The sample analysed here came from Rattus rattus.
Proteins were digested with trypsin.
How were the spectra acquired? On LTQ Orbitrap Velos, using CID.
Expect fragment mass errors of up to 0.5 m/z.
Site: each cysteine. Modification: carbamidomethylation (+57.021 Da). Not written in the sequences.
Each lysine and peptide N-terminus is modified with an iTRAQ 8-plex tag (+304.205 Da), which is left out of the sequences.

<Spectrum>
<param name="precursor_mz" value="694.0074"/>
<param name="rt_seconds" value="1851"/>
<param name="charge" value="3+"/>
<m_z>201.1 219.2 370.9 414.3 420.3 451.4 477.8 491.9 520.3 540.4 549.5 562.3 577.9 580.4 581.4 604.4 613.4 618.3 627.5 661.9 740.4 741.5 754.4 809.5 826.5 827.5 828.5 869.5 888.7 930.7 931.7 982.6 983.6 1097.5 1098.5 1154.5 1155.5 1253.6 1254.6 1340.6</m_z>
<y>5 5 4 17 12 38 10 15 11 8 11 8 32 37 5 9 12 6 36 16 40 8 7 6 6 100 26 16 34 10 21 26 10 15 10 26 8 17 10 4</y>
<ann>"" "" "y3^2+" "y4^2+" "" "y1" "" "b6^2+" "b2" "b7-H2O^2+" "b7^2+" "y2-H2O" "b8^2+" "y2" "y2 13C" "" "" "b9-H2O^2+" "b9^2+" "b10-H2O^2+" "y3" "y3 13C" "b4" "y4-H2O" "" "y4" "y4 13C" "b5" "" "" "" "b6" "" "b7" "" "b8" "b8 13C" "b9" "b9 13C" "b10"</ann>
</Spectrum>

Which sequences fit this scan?
SQSM(ox)DIDGVSCEK (0.99)

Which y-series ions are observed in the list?
y1, y2, y3 and y4.

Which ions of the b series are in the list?
b2, b4, b5, b6, b7, b8, b9 and b10.

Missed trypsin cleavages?
Missed sites: 0.